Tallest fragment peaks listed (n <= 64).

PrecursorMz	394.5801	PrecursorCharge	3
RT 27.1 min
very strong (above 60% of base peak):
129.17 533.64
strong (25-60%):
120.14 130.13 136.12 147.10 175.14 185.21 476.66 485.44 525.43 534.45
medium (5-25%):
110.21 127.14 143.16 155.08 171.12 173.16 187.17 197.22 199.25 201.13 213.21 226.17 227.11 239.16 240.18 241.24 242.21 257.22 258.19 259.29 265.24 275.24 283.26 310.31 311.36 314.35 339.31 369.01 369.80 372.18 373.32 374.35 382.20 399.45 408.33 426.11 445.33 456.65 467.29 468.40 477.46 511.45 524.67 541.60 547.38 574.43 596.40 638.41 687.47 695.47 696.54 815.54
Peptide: VLGPKIEAVQK
How sure: 99%
Modifications: none
Calculated mass: 1180.7180 Da
Cleavages seen: 8 of 10
Neutral mass: 1180.718 Da
Order not shown by the fragments: V1-L2, G3-P4
Assignments:
y1: 147.10
y2: 275.24
y3: 374.35
y4: 445.33
y5: 574.43
y6: 687.47
y7: 815.54
y7(2+): 408.33
y9(2+): 485.44
b2: 213.21
y1-H2O: 129.17
y2-H2O: 257.22
a2: 185.21
a3: 242.21

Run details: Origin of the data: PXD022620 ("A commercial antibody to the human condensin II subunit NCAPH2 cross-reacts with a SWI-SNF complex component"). Sample from Homo sapiens. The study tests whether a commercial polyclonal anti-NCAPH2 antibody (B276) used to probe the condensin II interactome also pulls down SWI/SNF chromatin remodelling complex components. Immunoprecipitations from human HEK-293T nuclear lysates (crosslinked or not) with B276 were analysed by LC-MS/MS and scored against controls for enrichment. Sample details: extract: on-bead tryptic digest of immunoprecipitate; method: Orbitrap Fusion. The peptides come from proteins digested with trypsin. Fragmentation by HCD. Fragment tolerance: 0.5 m/z.